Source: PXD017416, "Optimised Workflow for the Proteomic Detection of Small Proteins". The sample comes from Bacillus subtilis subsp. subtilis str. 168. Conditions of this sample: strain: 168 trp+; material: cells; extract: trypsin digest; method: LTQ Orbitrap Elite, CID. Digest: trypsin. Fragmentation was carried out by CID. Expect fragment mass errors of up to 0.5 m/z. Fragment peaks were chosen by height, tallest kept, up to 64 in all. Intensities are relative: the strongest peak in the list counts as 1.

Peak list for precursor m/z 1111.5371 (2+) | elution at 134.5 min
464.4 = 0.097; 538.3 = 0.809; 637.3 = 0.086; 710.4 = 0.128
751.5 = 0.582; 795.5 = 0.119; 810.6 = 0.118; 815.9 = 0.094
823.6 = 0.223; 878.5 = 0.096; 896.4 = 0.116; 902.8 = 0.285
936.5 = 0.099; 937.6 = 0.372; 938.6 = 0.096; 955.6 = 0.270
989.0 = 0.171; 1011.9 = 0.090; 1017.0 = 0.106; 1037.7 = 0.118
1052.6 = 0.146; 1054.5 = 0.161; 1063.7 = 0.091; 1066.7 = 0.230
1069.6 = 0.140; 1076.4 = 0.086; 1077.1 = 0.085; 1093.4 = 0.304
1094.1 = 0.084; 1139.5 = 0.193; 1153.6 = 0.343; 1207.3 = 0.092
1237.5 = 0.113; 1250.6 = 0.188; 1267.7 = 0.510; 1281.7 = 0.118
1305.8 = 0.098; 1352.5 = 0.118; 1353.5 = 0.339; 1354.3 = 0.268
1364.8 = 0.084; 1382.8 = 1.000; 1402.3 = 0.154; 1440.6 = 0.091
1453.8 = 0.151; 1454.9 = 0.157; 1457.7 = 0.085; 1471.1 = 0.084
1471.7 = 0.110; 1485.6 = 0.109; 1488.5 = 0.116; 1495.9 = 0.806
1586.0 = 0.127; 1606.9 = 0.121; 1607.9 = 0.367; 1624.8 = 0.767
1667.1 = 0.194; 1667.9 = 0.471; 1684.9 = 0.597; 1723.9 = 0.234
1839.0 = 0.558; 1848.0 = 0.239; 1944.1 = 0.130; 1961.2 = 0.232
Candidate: NLGVDVELDNSEWNVYIDK (0.90); or DLGVNVELDNSEWNVYIDK (0.05)
The fragments do not clearly separate these candidates.
Mods: none
Molecular formula: C98H148N24O35
Error: +2.6 ppm
Intensity explained: 60%
Bond coverage: 13 of 18
Taxon: Bacillus subtilis
Peak annotations under the best match:
464.4 = 0.097 (n/a); 538.3 = 0.809 (y4+); 637.3 = 0.086 (y5+); 710.4 = 0.128 (b7-NH3+)
751.5 = 0.582 (y6+); 795.5 = 0.119 (n/a); 810.6 = 0.118 (n/a); 815.9 = 0.094 (n/a)
823.6 = 0.223 (b8-NH3+); 878.5 = 0.096 (n/a); 896.4 = 0.116 (n/a); 902.8 = 0.285 (n/a)
936.5 = 0.099 (n/a); 937.6 = 0.372 (y7+); 938.6 = 0.096 (y7+ 13C); 955.6 = 0.270 (b9+)
989.0 = 0.171 (n/a); 1011.9 = 0.090 (n/a); 1017.0 = 0.106 (n/a); 1037.7 = 0.118 (n/a)
1052.6 = 0.146 (b10-NH3+); 1054.5 = 0.161 (n/a); 1063.7 = 0.091 (n/a); 1066.7 = 0.230 (y8+)
1069.6 = 0.140 (b10+); 1076.4 = 0.086 (n/a); 1077.1 = 0.085 (n/a); 1093.4 = 0.304 (n/a)
1094.1 = 0.084 (n/a); 1139.5 = 0.193 (n/a); 1153.6 = 0.343 (y9+); 1207.3 = 0.092 (n/a)
1237.5 = 0.113 (n/a); 1250.6 = 0.188 (y10-NH3+); 1267.7 = 0.510 (y10+); 1281.7 = 0.118 (n/a)
1305.8 = 0.098 (n/a); 1352.5 = 0.118 (n/a); 1353.5 = 0.339 (n/a); 1354.3 = 0.268 (n/a)
1364.8 = 0.084 (y11-H2O+); 1382.8 = 1.000 (y11+); 1402.3 = 0.154 (n/a); 1440.6 = 0.091 (n/a)
1453.8 = 0.151 (b13-H2O+); 1454.9 = 0.157 (n/a); 1457.7 = 0.085 (n/a); 1471.1 = 0.084 (n/a)
1471.7 = 0.110 (b13+); 1485.6 = 0.109 (n/a); 1488.5 = 0.116 (n/a); 1495.9 = 0.806 (y12+)
1586.0 = 0.127 (n/a); 1606.9 = 0.121 (y13-H2O+); 1607.9 = 0.367 (n/a); 1624.8 = 0.767 (y13+)
1667.1 = 0.194 (n/a); 1667.9 = 0.471 (n/a); 1684.9 = 0.597 (b15+); 1723.9 = 0.234 (y14+)
1839.0 = 0.558 (y15+); 1848.0 = 0.239 (b16+); 1944.1 = 0.130 (b17-NH3+); 1961.2 = 0.232 (n/a)